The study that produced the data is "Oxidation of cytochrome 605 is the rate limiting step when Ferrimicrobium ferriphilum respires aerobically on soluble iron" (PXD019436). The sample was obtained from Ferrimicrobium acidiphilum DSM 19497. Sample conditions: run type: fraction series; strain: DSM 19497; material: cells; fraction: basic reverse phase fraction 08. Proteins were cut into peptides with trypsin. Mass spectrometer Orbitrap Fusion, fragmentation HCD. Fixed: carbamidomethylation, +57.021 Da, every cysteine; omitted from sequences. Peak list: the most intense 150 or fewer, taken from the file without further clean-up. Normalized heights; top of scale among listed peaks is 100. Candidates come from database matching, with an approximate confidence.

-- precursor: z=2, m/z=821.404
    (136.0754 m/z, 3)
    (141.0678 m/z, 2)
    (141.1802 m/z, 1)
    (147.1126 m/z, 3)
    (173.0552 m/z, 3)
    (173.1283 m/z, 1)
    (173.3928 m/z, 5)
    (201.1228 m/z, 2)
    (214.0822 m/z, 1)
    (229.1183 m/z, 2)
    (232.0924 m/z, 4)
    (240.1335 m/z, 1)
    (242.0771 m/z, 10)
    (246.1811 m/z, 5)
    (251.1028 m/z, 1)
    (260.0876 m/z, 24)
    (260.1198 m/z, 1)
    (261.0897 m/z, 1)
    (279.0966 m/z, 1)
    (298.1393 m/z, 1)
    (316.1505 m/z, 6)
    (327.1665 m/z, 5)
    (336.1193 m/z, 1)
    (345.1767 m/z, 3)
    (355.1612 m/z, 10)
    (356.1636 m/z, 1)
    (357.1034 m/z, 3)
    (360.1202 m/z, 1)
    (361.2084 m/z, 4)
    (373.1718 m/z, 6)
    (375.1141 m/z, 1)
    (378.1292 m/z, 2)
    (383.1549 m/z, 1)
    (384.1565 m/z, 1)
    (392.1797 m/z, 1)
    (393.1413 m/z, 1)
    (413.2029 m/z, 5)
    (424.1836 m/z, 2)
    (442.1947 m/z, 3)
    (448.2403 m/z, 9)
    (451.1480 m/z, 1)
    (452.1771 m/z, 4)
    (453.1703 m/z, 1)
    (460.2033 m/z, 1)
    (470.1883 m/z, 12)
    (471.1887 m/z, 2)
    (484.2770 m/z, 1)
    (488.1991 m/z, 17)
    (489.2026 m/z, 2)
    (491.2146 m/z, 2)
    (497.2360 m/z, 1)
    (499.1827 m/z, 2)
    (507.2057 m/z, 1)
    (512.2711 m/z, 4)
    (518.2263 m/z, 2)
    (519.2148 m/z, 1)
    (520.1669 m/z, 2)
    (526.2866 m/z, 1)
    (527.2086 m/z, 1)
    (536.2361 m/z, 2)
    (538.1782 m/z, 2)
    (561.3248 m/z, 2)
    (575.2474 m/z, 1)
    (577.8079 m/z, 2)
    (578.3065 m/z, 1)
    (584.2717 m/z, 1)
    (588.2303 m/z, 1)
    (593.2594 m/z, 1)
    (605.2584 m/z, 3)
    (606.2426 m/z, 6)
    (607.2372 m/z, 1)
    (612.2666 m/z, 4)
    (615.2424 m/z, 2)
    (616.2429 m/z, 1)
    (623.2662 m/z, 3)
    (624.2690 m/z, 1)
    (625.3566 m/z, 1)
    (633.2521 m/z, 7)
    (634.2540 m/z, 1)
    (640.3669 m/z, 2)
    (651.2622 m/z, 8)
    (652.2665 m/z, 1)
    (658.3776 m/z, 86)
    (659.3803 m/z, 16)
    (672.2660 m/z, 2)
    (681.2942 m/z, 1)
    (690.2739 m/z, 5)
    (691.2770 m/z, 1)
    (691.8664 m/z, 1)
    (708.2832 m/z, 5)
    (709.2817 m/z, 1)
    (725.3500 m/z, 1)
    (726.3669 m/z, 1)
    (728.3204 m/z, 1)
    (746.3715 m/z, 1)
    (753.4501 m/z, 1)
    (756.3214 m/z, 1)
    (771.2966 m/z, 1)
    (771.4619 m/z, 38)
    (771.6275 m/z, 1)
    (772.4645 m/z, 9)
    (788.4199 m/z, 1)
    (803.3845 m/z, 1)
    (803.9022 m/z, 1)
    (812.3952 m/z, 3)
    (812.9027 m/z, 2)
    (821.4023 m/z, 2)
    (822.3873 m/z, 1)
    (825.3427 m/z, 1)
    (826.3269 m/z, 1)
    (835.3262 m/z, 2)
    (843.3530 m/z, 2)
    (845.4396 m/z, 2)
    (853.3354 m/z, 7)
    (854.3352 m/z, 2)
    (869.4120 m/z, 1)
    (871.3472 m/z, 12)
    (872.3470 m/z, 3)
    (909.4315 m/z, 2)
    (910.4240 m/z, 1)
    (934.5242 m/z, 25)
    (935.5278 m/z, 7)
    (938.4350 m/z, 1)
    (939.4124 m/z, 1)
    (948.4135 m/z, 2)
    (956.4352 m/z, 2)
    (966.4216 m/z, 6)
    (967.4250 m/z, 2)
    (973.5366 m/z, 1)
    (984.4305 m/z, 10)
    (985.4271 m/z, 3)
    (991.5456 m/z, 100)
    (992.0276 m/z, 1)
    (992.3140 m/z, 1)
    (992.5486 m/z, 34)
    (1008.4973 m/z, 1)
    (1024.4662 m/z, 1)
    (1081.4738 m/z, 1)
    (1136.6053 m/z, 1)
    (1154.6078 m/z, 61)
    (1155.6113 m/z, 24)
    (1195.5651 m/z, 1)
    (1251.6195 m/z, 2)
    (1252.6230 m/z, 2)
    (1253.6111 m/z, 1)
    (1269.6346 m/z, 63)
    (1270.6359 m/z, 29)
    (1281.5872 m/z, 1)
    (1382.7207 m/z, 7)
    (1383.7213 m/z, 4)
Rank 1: N(+0.98)GSLDYGYLPLSDVK 99%
Chemical formula: C74H112N16O26
Theoretical neutral mass: 1640.7934 Da
Intensity explained: 88%
Protein match: Bacterial extracellular solute-binding protein (FEAC_02050, A0A0D8FX36)
Species: Ferrimicrobium acidiphilum
Precursor neutral mass: 1640.793 Da
Order taken from the database: N1-G2
Assignments:
ion	m/z
y9	991.5456
y6	658.3776
y11	1269.6346
y10	1154.6078
y7	771.4619
y9 isotope	992.5486
y11 isotope	1270.6359
y8	934.5242
b3	260.0876
y10 isotope	1155.6113
b5	488.1991
y6 isotope	659.3803
b5-H2O	470.1883
b8	871.3472
b4-H2O	355.1612
b3-H2O	242.0771
b9	984.4305
y4	448.2403
y7 isotope	772.4645
b6	651.2622
b8-H2O	853.3354
y12	1382.7207
b6-H2O	633.2521
y8 isotope	935.5278
b4	373.1718
b9-H2O	966.4216
int SLD	316.1505
b7	708.2832
int PLSD	413.2029
b7-H2O	690.2739
y2	246.1811
y3	361.2084
y12 isotope	1383.7213
a3	232.0924
int PLSDV	512.2711
a6	623.2662
b8 isotope	872.3470
a4	345.1767
y1	147.1126
b9 isotope	985.4271
p-H2O²⁺	812.3952
immonium Y	136.0754
b2	173.0552
int DYGY	499.1827
y11-H2O	1251.6195
b5-H2O isotope	471.1887
y6-H2O	640.3669
p²⁺	821.4023
p-H2O²⁺ isotope	812.9027
y5	561.3248
int SL	201.1228
b5 isotope	489.2026
int LD	229.1183
a9	956.4352
y10²⁺	577.8079
y11-H2O isotope	1252.6230
b8-H2O isotope	854.3352
a8	843.3530
b9-H2O isotope	967.4250
int DY	279.0966
y7-H2O	753.4501
b7 isotope	709.2817
int DYG	336.1193
b6 isotope	652.2665
b3 isotope	261.0897
int YGY	384.1565
int SLD-H2O	298.1393
int SL-CO	173.1283
a5	460.2033
b4-H2O isotope	356.1636
int LDY	392.1797
b7-H2O isotope	691.2770
b6-H2O isotope	634.2540
int DY-CO	251.1028
b10	1081.4738
y10-H2O	1136.6053
int YGYL	497.2360
y9-H2O	973.5366
a6 isotope	624.2690
y10²⁺ isotope	578.3065
y12²⁺	691.8664